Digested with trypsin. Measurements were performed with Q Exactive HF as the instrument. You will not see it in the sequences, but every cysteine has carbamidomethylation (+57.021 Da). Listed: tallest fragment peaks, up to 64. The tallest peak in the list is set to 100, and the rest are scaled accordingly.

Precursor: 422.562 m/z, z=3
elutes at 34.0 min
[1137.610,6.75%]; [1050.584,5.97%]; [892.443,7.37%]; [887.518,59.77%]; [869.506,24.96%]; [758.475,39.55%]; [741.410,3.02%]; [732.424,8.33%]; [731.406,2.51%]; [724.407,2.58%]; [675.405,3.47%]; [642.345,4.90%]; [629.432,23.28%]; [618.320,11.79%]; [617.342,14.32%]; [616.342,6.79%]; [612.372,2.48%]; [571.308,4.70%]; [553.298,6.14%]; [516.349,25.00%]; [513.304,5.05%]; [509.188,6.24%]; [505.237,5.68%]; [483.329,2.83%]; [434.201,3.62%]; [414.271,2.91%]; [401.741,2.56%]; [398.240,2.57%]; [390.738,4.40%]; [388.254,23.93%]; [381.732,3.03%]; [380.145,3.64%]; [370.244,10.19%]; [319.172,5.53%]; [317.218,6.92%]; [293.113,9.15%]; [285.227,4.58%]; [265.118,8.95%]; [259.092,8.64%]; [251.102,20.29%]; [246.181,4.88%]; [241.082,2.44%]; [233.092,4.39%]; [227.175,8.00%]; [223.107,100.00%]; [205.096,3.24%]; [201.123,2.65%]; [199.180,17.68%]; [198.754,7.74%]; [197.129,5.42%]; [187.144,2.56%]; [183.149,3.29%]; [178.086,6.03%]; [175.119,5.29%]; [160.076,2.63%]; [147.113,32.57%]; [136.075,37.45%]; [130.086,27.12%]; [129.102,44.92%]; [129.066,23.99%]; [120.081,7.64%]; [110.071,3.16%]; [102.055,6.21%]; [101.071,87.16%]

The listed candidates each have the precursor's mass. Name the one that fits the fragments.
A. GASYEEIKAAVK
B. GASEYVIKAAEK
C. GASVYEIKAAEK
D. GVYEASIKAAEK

(A)

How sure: firm
Peaks accounted for:
m/z 223.107: int. SY-CO
m/z 101.071: a2
m/z 887.518: y8
m/z 129.102: y1-H2O
m/z 758.475: y7
m/z 136.075: imm(Y)
m/z 147.113: y1
m/z 130.086: y1-NH3
m/z 516.349: y5
m/z 869.506: y8-H2O
m/z 129.066: b2
m/z 388.254: y4
m/z 629.432: y6
m/z 251.102: int. SY
m/z 370.244: y4-H2O
m/z 293.113: int. YE
m/z 265.118: int. YE-CO
m/z 259.092: int. EE
m/z 317.218: y3
m/z 1137.610: y10
m/z 509.188: int. SYEE
m/z 102.055: imm(E)
m/z 1050.584: y9
m/z 246.181: y2
m/z 233.092: int. SY-H2O
m/z 380.145: int. SYE
m/z 241.082: int. EE-H2O